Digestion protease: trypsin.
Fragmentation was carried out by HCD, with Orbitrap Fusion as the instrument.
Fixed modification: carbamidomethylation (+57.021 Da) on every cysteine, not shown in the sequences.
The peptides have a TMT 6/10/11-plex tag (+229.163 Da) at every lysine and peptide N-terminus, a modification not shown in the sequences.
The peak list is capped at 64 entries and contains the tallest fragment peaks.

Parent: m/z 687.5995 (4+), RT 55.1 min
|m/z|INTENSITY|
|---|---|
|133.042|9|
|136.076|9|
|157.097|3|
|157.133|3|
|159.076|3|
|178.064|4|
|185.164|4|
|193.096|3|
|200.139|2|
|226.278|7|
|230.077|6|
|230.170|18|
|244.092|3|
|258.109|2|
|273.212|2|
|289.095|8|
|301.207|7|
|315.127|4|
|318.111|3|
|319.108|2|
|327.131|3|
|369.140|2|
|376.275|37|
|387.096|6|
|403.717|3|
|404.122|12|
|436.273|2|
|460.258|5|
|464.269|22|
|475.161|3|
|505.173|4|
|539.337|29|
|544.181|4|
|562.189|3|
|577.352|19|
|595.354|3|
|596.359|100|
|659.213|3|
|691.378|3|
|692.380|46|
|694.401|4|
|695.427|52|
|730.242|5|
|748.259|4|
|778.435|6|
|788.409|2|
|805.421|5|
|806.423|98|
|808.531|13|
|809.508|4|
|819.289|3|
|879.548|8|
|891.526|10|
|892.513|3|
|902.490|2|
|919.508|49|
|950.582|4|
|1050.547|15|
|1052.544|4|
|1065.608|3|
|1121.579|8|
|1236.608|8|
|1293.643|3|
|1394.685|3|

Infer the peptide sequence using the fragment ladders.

Given a precursor m/z of 687.5995 and a charge of 4+, the neutral mass equals 2746.369 Da.

y ladder (C-terminus first), start = water + proton (19.018):
y1 376.275: +357.257 = K(+229.16)
y2 539.337: +163.062 = Y
y3 596.359: +57.022 = G
y4 695.427: +99.068 = V
y6 879.548: +184.121 = a gap (could be A + L/I, in either order)
y7 950.582: +71.034 = A
y8 1065.608: +115.026 = D
MH+ - last y ion: 1681.77 = an unresolved gap

b series, read from the N-terminus, beginning at a proton (1.007):
b1 301.207: +300.200 = A with the terminal +229.16
b2 464.269: +163.062 = Y
b3 577.352: +113.083 = L/I
b4 692.380: +115.028 = D
b5 806.423: +114.043 = N
b6 919.508: +113.085 = L/I
b7 1050.547: +131.039 = M
b8 1121.579: +71.032 = A
b9 1236.608: +115.029 = D
b11 1394.685: +158.077 = a gap (could be A + S, or G + T, in either order)

Between the cleavages of b 1394.685 and y 1065.608, by the precursor mass: 288.09 = a gap (could be C(+57.02) + Q, in either order)

So far the sequence reads AYLDNLMAD[gap 158.077][gap 288.09]DA[gap 184.121]VGYK, with masses in place of the unread parts. Mass does not tell L from I, so L stands for either.

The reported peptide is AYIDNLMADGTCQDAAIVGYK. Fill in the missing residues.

Gap 158.077 -> GT (158.069)
Gap 288.09 -> C[+57.0215]Q (288.089)
Gap 184.121 -> AI (184.121)
Calculated mass 2746.371 Da; observed 2746.369 Da.

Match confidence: very high
Interpreted peaks:
133.042  C(cam) immonium
136.076  Y immonium
157.097  internal VG
159.076  internal GT
230.077  internal DN
230.170  intact tag
244.092  internal QD
258.109  internal DAA
273.212  a_1
289.095  internal CQ
301.207  b_1
315.127  internal QDA
318.111  internal MAD
319.108  internal GTC
376.275  y_1
404.122  internal CQD
436.273  a_2
464.269  b_2
475.161  internal CQDA
505.173  internal TCQD
539.337  y_2
577.352  b_3
596.359  y_3
692.380  b_4
695.427  y_4
788.409  b_5-18
806.423  b_5
879.548  y_6
919.508  b_6
950.582  y_7
1050.547  b_7
1065.608  y_8
1121.579  b_8
1236.608  b_9
1394.685  b_11